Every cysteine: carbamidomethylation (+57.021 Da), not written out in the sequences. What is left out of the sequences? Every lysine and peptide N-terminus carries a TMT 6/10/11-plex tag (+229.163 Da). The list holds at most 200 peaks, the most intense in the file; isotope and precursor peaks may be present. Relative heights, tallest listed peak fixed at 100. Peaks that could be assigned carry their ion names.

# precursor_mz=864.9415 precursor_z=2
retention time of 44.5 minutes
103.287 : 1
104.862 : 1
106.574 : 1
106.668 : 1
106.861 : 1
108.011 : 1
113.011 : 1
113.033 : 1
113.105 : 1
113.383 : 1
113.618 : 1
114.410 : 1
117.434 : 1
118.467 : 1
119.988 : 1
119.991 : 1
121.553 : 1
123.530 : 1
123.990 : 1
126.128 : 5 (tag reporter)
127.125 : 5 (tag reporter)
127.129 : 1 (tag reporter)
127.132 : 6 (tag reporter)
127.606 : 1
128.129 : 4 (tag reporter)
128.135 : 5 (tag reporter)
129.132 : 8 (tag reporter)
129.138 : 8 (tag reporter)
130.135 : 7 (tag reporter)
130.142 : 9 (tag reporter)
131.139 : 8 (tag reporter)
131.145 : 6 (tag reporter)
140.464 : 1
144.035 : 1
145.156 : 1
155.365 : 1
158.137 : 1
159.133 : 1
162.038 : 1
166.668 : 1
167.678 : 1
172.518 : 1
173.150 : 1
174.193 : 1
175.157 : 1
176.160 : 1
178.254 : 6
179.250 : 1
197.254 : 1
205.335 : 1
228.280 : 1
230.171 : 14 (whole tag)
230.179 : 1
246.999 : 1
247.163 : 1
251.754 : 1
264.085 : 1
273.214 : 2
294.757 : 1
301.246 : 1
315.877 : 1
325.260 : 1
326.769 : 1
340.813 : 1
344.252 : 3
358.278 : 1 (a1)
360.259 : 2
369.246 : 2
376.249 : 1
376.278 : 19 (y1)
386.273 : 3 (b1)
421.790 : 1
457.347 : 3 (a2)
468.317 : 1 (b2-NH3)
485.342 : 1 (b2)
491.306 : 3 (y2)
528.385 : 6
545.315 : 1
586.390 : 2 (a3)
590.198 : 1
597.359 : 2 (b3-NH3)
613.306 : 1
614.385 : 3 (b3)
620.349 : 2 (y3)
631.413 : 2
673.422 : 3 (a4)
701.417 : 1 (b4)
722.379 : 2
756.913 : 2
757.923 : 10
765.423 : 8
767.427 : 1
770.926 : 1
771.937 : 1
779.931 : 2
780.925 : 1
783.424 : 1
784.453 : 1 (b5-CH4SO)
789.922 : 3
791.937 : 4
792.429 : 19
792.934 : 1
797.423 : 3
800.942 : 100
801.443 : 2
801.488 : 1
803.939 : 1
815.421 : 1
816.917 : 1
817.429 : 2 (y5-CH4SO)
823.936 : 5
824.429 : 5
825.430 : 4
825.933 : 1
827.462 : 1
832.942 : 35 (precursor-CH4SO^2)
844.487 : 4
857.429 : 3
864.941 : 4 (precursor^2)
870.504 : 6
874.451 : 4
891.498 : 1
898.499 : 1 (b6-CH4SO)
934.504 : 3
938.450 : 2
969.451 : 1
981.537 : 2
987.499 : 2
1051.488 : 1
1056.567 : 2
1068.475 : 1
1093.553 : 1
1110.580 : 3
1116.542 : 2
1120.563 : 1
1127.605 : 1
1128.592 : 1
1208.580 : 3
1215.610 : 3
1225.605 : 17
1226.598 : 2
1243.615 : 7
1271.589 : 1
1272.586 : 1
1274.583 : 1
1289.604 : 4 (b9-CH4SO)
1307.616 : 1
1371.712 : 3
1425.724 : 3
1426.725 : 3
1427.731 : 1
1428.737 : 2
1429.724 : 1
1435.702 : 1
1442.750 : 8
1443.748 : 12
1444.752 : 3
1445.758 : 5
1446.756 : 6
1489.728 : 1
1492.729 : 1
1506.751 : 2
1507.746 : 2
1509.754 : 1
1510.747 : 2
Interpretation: RVESM(ox)NM(ox)EDK - 0.90
Modified residues: oxidation on M5 and oxidation on M7
Monoisotopic mass: 1727.8588 Da
Intensity explained: 32%

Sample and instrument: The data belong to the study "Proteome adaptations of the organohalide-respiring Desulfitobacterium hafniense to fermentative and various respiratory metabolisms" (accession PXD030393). The sample was obtained from Desulfitobacterium hafniense DCB-2. Experimental condition: strain: DCB-2; material: cells; extract: OFF-Gel peptide fraction; fraction: 03. Digestion enzyme: trypsin. Acquired on Orbitrap Fusion Lumos with HCD.